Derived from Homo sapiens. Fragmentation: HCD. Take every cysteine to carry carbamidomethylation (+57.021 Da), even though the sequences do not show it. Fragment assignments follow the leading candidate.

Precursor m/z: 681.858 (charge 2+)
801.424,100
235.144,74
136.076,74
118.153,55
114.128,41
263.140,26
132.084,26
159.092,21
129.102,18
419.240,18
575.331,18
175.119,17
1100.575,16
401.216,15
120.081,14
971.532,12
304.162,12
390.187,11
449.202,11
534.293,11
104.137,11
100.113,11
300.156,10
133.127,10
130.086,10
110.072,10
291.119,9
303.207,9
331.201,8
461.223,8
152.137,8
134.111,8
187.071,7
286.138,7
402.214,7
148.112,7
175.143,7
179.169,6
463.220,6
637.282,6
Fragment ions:
  801.424 y_7
  235.144 a_2
  136.076 immonium Y
  263.140 b_2
  419.240 y_3
  575.331 y_5
  175.119 y_1
  1100.575 y_10
  401.216 y_7^2
  120.081 immonium F
  971.532 y_9
  449.202 b_4
  300.156 int EGL
  187.071 int EG
  286.138 int VEG
  402.214 y_3-17
Interpretation: YVEGLPEGVPFR
Posterior probability: 99%
Theoretical neutral mass: 1361.6980 Da
Share of listed intensity explained: 57%
Protein: General transcription factor II-I (GTF2I, P78347)
Taxon: Homo sapiens
Observed mass: 1361.701 Da